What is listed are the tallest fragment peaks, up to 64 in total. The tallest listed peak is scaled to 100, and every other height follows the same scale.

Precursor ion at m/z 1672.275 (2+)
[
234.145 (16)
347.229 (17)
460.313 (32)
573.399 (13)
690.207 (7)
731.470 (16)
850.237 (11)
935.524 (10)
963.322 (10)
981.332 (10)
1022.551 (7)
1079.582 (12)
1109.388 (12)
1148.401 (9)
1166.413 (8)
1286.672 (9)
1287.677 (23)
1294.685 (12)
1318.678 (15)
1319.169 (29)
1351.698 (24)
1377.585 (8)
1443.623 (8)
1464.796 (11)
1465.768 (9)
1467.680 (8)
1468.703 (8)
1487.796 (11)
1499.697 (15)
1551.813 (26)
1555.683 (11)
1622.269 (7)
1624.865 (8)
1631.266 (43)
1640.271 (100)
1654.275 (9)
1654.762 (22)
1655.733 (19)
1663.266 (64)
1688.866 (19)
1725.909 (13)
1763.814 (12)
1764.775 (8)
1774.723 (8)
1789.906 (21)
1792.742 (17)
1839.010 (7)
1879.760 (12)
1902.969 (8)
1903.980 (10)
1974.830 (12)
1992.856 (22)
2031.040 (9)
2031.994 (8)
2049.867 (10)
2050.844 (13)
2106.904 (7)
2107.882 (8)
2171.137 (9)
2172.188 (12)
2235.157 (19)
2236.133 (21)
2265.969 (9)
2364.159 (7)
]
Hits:
1. ESESC(cam)DC(cam)LQGFQLTHSLGGGTGSGM(ox)GTLLISK: 99%
Modified residues: carbamidomethylation on C5, carbamidomethylation on C7 and oxidation on M25; Formula: C137H223N39O52S3; Explained intensity: 73%; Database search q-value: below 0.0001
Labelled peaks: {"y2": 234.145, "y3": 347.229, "y4": 460.313, "y5": 573.399, "y7": 731.470, "y9": 935.524, "y10": 1022.551, "y11": 1079.582, "y14": 1294.685, "y15": 1351.698, "y16": 1464.796, "y17": 1551.813, "y18": 1688.866, "y19": 1789.906, "y20": 1902.969, "y21": 2031.040, "y23": 2235.157, "y26++": 1318.678, "y29++": 1499.697, "b8": 981.332, "b9": 1109.388, "b10": 1166.413, "b15": 1792.742, "b16": 1879.760, "b17": 1992.856, "b18": 2049.867, "b19": 2106.904, "b30++": 1555.683, "y18-CH4SO": 1624.865, "y19-CH4SO": 1725.909, "y20-CH4SO": 1839.010, "y23-CH4SO": 2171.137, "y26-CH4SO++": 1286.672, "b6-H2O": 690.207, "b7-H2O": 850.237, "b8-H2O": 963.322, "b10-H2O": 1148.401, "b15-H2O": 1774.723, "b17-H2O": 1974.830, "b27-NH3++": 1377.585, "prec-CH4SO++": 1640.271, "prec-H2O++": 1663.266, "y26++ 13C": 1319.169, "y20 13C": 1903.980}

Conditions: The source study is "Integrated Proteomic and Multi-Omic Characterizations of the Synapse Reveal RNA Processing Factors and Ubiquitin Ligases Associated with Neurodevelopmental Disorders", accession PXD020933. Species in the dataset: Homo sapiens and Mus musculus. Sample conditions: strain: hiPSC-derived induced neurons; material: induced neurons; time: 3 weeks; extract: postsynaptic density fraction. Enzyme used for proteolysis: trypsin. Fragmentation by HCD; spectra measured on Q Exactive.